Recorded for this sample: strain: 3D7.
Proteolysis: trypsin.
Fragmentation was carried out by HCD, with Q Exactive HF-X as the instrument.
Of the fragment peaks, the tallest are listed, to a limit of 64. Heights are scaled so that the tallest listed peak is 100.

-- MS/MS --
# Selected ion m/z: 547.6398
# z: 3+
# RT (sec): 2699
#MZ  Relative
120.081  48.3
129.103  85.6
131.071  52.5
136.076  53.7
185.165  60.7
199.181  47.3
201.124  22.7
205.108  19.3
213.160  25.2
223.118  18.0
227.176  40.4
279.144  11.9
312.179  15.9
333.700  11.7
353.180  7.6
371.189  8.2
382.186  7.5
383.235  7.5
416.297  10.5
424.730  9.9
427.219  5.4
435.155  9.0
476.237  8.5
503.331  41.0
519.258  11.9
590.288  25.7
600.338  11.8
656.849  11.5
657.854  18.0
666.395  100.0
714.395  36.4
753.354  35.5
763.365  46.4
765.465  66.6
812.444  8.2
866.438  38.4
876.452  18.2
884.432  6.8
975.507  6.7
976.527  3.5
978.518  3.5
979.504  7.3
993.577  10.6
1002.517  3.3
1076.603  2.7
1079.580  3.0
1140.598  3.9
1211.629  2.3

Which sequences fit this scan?
1. KTVTAM[+15.9949]DIVYSLKR, probability 99%

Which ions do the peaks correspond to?
666.40 = y5 | 765.47 = y6 | 136.08 = Y immonium | 763.37 = b7 | 503.33 = y4 | 876.45 = b8 | 333.70 = y5++ | 656.85 = y11++ | 993.58 = y8 | 416.30 = y3 | 435.16 = int(TAM[+15.9949]D) | 383.24 = y6++ | 382.19 = b7++ | 975.51 = b9 | 1140.60 = y9 | 1076.60 = y9-CH4SO | 1211.63 = y10

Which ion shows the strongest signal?
The peak at m/z 666.395 belongs to y5, i.e. the last 5 residues (YSLKR), charge 1+.